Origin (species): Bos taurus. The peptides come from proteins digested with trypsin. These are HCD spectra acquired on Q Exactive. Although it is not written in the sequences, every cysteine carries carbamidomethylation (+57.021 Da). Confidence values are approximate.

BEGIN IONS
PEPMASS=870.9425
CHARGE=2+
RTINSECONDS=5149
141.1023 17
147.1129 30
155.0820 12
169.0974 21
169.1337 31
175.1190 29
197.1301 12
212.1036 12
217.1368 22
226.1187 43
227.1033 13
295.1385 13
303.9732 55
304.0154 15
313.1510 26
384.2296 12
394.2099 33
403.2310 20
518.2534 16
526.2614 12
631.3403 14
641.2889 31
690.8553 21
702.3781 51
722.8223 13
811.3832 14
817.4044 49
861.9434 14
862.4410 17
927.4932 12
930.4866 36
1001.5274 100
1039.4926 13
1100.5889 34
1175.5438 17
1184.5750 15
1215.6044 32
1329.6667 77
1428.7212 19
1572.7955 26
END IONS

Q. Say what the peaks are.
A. y(1) +R 175.1190; y(3) +LD 403.2310; y(4) +D 518.2534; y(5) +L 631.3403; y(6) +A 702.3781; y(7) +D 817.4044; y(8) +L 930.4866; y(9) +A 1001.5274; y(10) +V 1100.5889; y(12) +ND 1329.6667; y(13) +V 1428.7212; y(15) +GS 1572.7955; b(2) +PA 169.0974; b(3) +G 226.1187; b(4) +S 313.1510; b(6) +VN 526.2614; b(7) +D 641.2889; b(9) +VA 811.3832; b(11) +LD 1039.4926; b(4)-18 295.1385; b(5)-18 394.2099; a(2) 141.1023; prec-18^2 861.9434; prec-18^2 iso1 862.4410

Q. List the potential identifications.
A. PAGSVNDVALDALDLDR (confidence 0.99)

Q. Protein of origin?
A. Ena/VASP-like protein (EVL, E1BHY1), residues 373 to 389.

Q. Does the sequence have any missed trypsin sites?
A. Missed cleavages: none.

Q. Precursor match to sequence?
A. The mass error is +0.8 ppm, as the calculated m/z is 870.9418.

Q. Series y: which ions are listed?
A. y1, y3, y4, y5, y6, y7, y8, y9, y10, y12, y13 and y15.